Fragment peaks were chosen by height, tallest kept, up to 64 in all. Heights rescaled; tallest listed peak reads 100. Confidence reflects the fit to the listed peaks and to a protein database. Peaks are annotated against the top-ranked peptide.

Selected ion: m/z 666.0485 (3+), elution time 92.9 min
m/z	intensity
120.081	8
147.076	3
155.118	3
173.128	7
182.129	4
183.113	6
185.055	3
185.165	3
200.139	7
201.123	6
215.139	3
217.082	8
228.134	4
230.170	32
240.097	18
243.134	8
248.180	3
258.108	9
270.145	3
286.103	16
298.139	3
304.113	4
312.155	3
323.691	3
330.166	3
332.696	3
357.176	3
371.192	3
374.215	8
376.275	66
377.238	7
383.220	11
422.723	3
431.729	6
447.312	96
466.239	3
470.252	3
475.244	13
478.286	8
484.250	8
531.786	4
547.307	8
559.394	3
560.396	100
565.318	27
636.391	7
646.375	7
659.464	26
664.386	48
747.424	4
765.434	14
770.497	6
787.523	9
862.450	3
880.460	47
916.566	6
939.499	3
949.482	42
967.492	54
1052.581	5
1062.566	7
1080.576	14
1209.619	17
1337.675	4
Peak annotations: [(120.081, "imm F"), (173.128, "internal-VT-28"), (183.113, "internal-VT-18"), (200.139, "internal-QV-28"), (201.123, "internal-VT"), (215.139, "internal-LE-28"), (217.082, "internal-TD"), (228.134, "internal-QV"), (230.170, "tag ion"), (240.097, "internal-EQ-18"), (243.134, "internal-LE"), (258.108, "internal-EQ"), (286.103, "internal-TDS-18"), (304.113, "internal-TDS"), (312.155, "internal-SLE-18"), (330.166, "internal-SLE"), (357.176, "internal-EQV"), (371.192, "internal-LEQ"), (376.275, "y1"), (377.238, "b1"), (447.312, "y2"), (478.286, "b2"), (547.307, "b3-18"), (560.396, "y3"), (565.318, "b3"), (636.391, "a4"), (646.375, "b4-18"), (659.464, "y4"), (664.386, "b4"), (747.424, "b5-18"), (765.434, "b5"), (770.497, "y5-17"), (787.523, "y5"), (862.450, "b6-18"), (880.460, "b6"), (916.566, "y6"), (939.499, "a7"), (949.482, "b7-18"), (967.492, "b7"), (1052.581, "a8"), (1062.566, "b8-18"), (1080.576, "b8"), (1209.619, "b9"), (1337.675, "b10")]
Candidates:
1) [TMT6plex]-FTSVTDSLEQVLAK[TMT6plex]	near certain
Modified residues: a TMT 6/10/11-plex tag on the N-terminus and a TMT 6/10/11-plex tag on K14
Chemical formula: C84[13C]8H152N18[15N]2O28
Error: -2.9 ppm
Backbone bonds with an ion: 13 of 13
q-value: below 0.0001
From protein: Nebulin (NEB, F6U1P4)
Neutral mass: 1995.124 Da
Residues the ladder does not order: none

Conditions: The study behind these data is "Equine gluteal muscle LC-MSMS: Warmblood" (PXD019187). Taxon: Equus caballus. The protein sample was treated with trypsin for digestion. Acquired on Q Exactive HF.